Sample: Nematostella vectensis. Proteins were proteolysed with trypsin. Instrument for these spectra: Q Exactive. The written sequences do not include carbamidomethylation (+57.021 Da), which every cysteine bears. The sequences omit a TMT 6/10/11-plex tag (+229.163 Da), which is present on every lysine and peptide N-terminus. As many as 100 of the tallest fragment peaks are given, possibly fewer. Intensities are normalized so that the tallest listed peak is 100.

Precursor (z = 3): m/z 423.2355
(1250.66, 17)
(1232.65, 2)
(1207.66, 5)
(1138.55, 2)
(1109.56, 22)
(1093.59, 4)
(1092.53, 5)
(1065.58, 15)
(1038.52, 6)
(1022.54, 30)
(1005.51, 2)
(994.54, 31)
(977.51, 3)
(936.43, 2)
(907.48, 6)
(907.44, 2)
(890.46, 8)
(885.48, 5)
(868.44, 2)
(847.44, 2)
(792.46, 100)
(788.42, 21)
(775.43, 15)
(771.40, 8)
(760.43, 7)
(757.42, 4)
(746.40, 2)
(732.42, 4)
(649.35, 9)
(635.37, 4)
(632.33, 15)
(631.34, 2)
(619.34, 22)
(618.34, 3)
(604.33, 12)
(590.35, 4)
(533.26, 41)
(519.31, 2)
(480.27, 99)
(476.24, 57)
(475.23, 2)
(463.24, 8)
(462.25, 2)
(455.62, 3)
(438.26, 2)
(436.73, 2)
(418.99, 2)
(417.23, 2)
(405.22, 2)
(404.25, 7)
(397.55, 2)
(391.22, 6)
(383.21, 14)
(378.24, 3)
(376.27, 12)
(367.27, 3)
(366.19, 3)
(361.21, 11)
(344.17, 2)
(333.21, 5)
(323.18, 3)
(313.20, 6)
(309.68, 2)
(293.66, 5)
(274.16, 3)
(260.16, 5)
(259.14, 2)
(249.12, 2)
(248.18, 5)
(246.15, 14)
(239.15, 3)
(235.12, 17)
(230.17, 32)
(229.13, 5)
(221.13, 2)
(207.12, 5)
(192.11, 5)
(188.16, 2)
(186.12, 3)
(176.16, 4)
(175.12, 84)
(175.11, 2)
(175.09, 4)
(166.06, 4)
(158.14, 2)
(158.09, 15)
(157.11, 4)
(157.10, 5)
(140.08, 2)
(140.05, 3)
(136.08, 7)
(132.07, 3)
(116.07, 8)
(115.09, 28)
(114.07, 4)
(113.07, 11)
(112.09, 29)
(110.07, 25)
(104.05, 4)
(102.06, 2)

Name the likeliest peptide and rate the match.
MDGVRPHAR
Posterior probability: 0.99
Alternative assignments: none

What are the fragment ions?
104.05 = immonium M, 110.07 = immonium H, 112.09 = immonium R-NH3, 157.10 = internal GV, 157.11 = y1-H2O, 158.09 = y1-NH3, 175.12 = y1, 192.11 = y3²⁺, 207.12 = internal PH-CO, 229.13 = y2-NH3, 230.17 = whole tag, 235.12 = internal PH, 246.15 = y2, 313.20 = internal GVR, 333.21 = a1, 361.21 = b1, 366.19 = y3-NH3, 383.21 = y3, 417.23 = prec-H2O³⁺, 462.25 = y4-H2O, 463.24 = y4-NH3, 476.24 = b2, 480.27 = y4, 533.26 = b3, 604.33 = a4, 619.34 = y5-NH3, 632.33 = b4, 760.43 = a5, 771.40 = b5-NH3, 775.43 = y7-NH3, 788.42 = b5, 792.46 = y7, 885.48 = b6, 890.46 = y8-NH3, 907.48 = y8, 994.54 = a7, 1005.51 = b7-NH3, 1022.54 = b7

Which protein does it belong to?
VWFA domain-containing protein (NEMVEDRAFT_v1g207953, A7S7E3), residues 3971 to 3979.

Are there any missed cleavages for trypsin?
No, none.

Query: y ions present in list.
y1, y2, y3, y4, y7 and y8.